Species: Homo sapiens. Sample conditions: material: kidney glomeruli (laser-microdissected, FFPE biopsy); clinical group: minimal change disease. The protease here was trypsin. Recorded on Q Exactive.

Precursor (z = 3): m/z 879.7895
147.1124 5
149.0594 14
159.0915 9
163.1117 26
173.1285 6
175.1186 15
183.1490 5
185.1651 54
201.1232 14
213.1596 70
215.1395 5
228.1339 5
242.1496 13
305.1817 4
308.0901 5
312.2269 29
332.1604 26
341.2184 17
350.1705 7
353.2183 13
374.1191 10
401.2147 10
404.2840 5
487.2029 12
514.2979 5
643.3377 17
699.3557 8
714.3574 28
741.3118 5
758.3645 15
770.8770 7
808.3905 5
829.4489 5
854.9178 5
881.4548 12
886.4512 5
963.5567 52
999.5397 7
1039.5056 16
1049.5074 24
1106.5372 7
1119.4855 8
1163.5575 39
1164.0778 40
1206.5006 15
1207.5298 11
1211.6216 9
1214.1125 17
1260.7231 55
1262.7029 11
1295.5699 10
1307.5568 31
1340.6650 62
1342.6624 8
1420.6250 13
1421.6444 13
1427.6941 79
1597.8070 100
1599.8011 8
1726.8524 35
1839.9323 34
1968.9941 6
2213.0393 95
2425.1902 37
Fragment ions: int(IS-CO) at 173.13, y1 at 175.12, a2 at 185.17, int(IS) at 201.12, b2 at 213.16, b3 at 312.23, int(DEE) at 374.12, y3 at 401.21, int(LDEE) at 487.20, y4 at 514.30, y5 at 643.34, y12++ at 714.36, y6 at 758.36, y15-H2O++ at 854.92, y7 at 886.45, y8 at 999.54, y18++ at 1049.51, y20++ at 1163.56, y11 at 1340.67, y12 at 1427.69, y14 at 1597.81, y15 at 1726.85, y16 at 1839.93, y17 at 1968.99, y19 at 2213.04, y21 at 2425.19
Top hit: LVVLDEELEGISPDELKDELPER
Confidence: 99%
Molecular formula: C115H189N27O43 | Precursor mass error: +1.3 ppm | Bonds covered: 17 of 22 | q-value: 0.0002 | Protein match: Glia maturation factor beta (GMFB, P60983) | Organism: Homo sapiens | Neutral mass: 2636.347 Da | Stretches of unproven order: L1-V2, G10-I11, P13-E15, P21-E22